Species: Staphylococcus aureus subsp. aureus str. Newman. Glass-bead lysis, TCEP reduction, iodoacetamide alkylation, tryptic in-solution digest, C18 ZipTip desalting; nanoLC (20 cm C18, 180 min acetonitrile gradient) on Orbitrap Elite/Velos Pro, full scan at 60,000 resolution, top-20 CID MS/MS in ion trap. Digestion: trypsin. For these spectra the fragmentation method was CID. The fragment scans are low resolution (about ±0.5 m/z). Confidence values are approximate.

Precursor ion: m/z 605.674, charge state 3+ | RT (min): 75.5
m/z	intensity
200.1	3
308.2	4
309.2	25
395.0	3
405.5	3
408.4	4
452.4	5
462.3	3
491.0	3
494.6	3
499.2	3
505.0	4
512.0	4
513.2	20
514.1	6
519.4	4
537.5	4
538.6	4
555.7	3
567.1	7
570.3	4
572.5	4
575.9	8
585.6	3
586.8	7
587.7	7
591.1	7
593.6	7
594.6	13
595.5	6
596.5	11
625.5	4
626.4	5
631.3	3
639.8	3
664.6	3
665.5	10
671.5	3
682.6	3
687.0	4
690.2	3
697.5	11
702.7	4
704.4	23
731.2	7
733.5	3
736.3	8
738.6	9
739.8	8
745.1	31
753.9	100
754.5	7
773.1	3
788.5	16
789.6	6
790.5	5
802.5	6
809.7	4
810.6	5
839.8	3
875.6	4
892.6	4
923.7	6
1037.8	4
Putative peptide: R(+10)VIDSTGALNLQEVPGK(+8) [firm]
Share of listed intensity explained: 42%
Bond coverage: 7 of 16
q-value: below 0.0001
Precursor neutral mass: 1814.000 Da
Residues the ladder does not order: R1-T6, G7-A8, N10-L11, P15-K17
Matched peaks:
y3	309.2
y4	408.4
y5	537.5
y6	665.5
y8	892.6
b6	682.6
b8	810.6
b9	923.7
b13 2+	704.4
b14 2+	753.9
b14-H2O 2+	745.1